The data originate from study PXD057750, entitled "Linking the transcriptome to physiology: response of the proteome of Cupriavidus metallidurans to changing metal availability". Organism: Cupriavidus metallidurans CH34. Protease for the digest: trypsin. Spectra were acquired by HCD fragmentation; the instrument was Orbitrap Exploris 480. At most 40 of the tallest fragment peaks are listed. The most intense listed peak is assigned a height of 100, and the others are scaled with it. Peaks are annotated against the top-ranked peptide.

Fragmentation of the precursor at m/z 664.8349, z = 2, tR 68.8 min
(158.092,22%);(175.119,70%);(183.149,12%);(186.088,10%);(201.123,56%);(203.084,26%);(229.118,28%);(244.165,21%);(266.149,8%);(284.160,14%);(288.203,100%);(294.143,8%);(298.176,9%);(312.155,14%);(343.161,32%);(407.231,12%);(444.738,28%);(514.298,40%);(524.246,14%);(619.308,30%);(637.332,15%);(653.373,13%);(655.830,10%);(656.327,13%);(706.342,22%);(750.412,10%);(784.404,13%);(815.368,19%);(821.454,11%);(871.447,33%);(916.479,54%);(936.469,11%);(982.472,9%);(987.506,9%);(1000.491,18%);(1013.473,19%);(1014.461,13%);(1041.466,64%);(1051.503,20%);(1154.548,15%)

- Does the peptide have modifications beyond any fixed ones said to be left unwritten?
  Yes, namely cyclisation to pyroglutamate on the N-terminus.

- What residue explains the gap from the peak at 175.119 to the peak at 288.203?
  The residue matching the gap of 113.084 is leucine or isoleucine (L/I), residue mass 113.084.

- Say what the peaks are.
  y2 288.203
y1 175.119
b9 1041.466
SI internal 201.123
y4 514.298
y7-NH3 871.447
y7(2+) 444.738
y1-NH3 158.092
b7 815.368
a9 1013.473
y8-NH3 1000.491
b10 1154.548
b3 312.155
a3 284.160
y5-NH3 653.373
prec-NH3(2+) 656.327
prec-H2O(2+) 655.830
b3-H2O 294.143

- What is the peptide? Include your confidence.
  [Gln->pyro-Glu]-QSIESMRPELR
Confidence: firm, 99%
Also possible: none found

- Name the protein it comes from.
  Soluble lytic murein transglycosylase (Rmet_0176, Q1LS14), residues 333 to 343.

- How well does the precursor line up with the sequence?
  The error is -0.1 ppm relative to the theoretical m/z of 664.8350.